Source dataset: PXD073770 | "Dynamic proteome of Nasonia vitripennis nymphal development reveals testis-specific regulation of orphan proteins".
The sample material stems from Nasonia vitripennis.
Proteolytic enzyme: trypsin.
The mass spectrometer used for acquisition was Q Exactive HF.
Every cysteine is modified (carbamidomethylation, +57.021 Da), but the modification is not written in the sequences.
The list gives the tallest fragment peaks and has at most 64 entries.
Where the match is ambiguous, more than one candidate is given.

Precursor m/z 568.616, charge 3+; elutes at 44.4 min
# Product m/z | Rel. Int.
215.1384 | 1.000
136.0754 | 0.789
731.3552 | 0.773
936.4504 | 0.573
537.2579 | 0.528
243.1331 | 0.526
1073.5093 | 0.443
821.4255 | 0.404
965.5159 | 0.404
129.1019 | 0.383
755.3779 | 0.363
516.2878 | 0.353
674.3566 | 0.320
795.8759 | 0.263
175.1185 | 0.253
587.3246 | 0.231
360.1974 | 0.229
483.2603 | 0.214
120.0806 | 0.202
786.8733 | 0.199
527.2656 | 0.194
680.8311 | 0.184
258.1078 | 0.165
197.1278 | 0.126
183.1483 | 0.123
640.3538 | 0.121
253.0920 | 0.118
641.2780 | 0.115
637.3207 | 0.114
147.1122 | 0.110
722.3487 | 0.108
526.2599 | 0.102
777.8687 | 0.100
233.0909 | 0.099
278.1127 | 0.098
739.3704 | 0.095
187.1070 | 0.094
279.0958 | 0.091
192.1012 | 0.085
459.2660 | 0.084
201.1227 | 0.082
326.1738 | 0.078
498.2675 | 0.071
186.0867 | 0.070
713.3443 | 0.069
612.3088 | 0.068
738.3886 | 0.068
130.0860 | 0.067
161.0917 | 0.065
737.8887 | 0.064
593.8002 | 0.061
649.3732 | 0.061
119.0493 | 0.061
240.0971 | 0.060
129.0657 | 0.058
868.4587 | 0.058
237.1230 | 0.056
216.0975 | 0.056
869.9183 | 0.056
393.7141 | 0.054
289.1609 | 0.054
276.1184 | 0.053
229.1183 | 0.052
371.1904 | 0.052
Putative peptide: LETSSIHDFSAGVANR
Certainty: 99%
Mods: none
Molecular formula: C72H114N22O26
Share of listed intensity explained: 62%
Cleavages seen: 15 of 15
From protein: Glutamine synthetase (A0A7M7T9S9)
Species: Nasonia vitripennis
Stretches of unproven order: none
Fragment annotation:
m/z 120.0806: imm(F)
m/z 129.0657: internal AG
m/z 175.1185: y1
m/z 186.0867: internal AN
m/z 201.1227: internal SI
m/z 215.1384: a2
m/z 216.0975: internal SAG
m/z 243.1331: b2
m/z 253.0920: internal HD
m/z 258.1078: internal TSS-H2O
m/z 276.1184: internal TSS
m/z 289.1609: y2
m/z 326.1738: b3-H2O
m/z 360.1974: y3
m/z 459.2660: y4
m/z 516.2878: y5
m/z 537.2579: y10++
m/z 587.3246: y6
m/z 593.8002: y11++
m/z 637.3207: y12++
m/z 674.3566: y7
m/z 680.8311: y13++
m/z 722.3487: y14-H2O++
m/z 731.3552: y14++
m/z 786.8733: y15-H2O++
m/z 795.8759: y15++
m/z 821.4255: y8
m/z 936.4504: y9
m/z 1073.5093: y10
Probably mixed in: YNYDGQPIDISQHR, charge 3, m/z 569.27; its peaks: b2 278.1127, y4 527.2656, y5 640.3538, y6 755.3779, y7 868.4587, y8 965.5159